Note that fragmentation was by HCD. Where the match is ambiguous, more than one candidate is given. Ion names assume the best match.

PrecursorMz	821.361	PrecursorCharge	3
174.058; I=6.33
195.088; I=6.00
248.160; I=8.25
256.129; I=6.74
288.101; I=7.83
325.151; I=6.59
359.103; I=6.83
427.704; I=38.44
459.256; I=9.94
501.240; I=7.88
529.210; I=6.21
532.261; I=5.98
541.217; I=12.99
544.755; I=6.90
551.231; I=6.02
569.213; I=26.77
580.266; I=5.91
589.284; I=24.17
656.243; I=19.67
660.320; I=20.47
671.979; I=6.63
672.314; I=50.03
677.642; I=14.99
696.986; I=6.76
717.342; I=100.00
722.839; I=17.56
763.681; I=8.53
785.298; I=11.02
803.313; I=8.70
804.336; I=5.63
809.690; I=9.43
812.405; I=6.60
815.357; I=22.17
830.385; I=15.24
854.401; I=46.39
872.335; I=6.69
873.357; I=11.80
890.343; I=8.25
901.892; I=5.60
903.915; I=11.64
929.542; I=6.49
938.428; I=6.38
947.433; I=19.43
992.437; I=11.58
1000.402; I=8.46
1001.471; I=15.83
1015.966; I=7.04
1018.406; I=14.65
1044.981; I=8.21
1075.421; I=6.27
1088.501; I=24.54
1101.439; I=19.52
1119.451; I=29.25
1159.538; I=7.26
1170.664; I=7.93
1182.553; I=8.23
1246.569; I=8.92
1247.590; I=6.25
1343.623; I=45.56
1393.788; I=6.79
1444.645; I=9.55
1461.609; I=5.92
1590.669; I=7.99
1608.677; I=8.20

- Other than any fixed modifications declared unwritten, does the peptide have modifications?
  Yes. Mods: acetylation on the N-terminus.

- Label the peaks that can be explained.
  532.261,y(5)
589.284,y(6)
660.320,y(7)
717.342,y(8)
854.401,y(9)
427.704,y(9)²⁺
1001.471,y(10)
501.240,y(10)²⁺
1088.501,y(11)
544.755,y(11)²⁺
1159.538,y(12)
1246.569,y(13)
1343.623,y(14)
672.314,y(14)²⁺
722.839,y(15)²⁺
830.385,y(17)²⁺
903.915,y(18)²⁺
947.433,y(19)²⁺
1015.966,y(20)²⁺
763.681,y(23)³⁺
174.058,b(1)
288.101,b(2)
569.213,b(5)
656.243,b(6)
803.313,b(7)
890.343,b(8)
1018.406,b(9)
1119.451,b(10)
1461.609,b(14)
1608.677,b(15)
938.428,y(19)-H2O²⁺
785.298,b(7)-H2O
872.335,b(8)-H2O
1000.402,b(9)-H2O
1101.439,b(10)-H2O
1590.669,b(15)-H2O
541.217,a(5)
815.357,precursor-H2O³⁺
195.088,internal GH
256.129,internal PSA

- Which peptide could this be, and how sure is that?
  (ac)-MNSGHSFSQTPSASFHGAGGGWGR
Estimated probability: 0.99